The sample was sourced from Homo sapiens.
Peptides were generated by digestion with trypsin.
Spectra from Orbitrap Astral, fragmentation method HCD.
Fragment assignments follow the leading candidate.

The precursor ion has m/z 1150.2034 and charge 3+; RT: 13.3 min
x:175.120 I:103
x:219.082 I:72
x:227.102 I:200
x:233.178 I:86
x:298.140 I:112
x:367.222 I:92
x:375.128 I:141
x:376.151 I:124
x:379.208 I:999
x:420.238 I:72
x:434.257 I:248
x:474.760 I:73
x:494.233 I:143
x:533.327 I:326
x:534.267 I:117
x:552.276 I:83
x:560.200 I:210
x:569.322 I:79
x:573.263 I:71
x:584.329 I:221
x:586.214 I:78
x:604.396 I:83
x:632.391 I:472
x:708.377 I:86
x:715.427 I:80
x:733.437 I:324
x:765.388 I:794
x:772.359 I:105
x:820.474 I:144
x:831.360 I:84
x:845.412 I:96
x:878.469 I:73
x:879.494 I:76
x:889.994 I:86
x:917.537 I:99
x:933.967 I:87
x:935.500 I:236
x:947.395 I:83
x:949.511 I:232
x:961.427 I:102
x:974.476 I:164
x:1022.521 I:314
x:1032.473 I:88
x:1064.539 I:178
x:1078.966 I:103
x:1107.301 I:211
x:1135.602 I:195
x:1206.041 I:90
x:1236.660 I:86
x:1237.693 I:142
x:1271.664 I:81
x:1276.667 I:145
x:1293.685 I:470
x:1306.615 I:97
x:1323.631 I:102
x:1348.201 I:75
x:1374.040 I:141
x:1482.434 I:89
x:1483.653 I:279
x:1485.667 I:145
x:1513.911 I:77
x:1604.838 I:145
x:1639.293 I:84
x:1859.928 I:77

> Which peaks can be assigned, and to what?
{"175.120": "y1+ +R", "379.208": "y3+ +GF", "494.233": "y4+ +D", "708.377": "y6+ +TL", "765.388": "y7+ +G", "878.469": "y8+ +I", "935.500": "y9+ +G", "1022.521": "y10+ +S", "1135.602": "y11+ +L", "1236.660": "y12+ +T", "1293.685": "y13+ +G", "434.257": "b1+ +(tmtpro)-E", "533.327": "b2+ +V", "632.391": "b3+ +V", "733.437": "b4+ +T", "820.474": "b5+ +S", "949.511": "b6+ +E", "1064.539": "b7+ +D", "1323.631": "b10+ +GSD", "1483.653": "b11+ +C(cam)", "1276.667": "y13-NH3+", "974.476": "y19-H2O++", "715.427": "b4-H2O+", "604.396": "a3+", "219.082": "int AM(ox)", "227.102": "int PE", "298.140": "int PEA", "376.151": "int M(ox)DL", "560.200": "int PEAM(ox)D"}

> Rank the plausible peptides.
(tmtpro)-EVVTSEDGSDC(cam)PEAM(ox)DLGTLSGIGTLDGFR
ID confidence: high, 99%

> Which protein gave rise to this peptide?
Fibrinogen alpha chain (FGA, P02671), residues 481 to 510.

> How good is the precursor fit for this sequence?
Expected m/z 1150.2067; deviation -2.9 ppm.

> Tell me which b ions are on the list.
b1, b2, b3, b4, b5, b6, b7, b10 and b11.

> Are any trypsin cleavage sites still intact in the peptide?
No site was missed.